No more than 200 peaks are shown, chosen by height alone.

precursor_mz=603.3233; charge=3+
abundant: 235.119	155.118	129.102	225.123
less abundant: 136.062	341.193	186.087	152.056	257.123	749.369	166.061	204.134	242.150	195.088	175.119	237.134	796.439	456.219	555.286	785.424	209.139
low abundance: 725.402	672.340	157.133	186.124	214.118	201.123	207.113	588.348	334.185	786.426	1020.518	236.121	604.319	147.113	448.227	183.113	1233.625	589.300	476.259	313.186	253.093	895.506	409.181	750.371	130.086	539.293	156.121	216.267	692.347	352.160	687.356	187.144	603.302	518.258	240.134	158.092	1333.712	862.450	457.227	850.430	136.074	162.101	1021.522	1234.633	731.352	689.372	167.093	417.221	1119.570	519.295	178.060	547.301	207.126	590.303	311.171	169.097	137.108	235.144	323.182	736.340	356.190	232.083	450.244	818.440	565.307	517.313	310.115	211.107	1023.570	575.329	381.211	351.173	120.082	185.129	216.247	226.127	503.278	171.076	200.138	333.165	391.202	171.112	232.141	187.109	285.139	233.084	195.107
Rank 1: (+26)-SKPHVNVGTIGHVDHGK
ID confidence: moderate, 75%
Other contenders: other (very weak, 25%)
Neutral mass: 1806.948 Da
What each peak is: 129.102 y1-H2O | 130.086 y1-NH3 | 147.113 y1 | 186.124 y2-H2O | 187.109 y2-NH3 | 204.134 y2 | 225.123 b2-NH3 | 226.127 b2-NH3 isotope | 242.150 b2 | 310.115 internal DHG | 313.186 internal VNV | 323.182 y3-H2O | 334.185 internal PHV | 341.193 y3 | 352.160 internal HVD | 409.181 internal GHVD | 448.227 internal PHVN | 450.244 internal HVNV | 456.219 y4 | 476.259 b4 | 547.301 internal PHVNV | 555.286 y5 | 575.329 b5 | 604.319 internal PHVNVG | 672.340 b6-NH3 | 689.372 b6 | 692.347 y6 | 731.352 y7-H2O | 749.369 y7 | 750.371 y7 isotope | 862.450 y8 | 1020.518 y10 | 1021.522 y10 isotope | 1233.625 y12 | 1234.633 y12 isotope

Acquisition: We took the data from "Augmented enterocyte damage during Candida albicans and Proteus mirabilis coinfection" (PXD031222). Organisms in this study: Candida albicans and Proteus mirabilis HI4320. Experimental condition: strain: HI4320; medium: KBM cell culture medium; treatment: none (unconditioned medium); time: 5 h. Proteins were cut into peptides with trypsin. Instrument of acquisition: Q Exactive HF.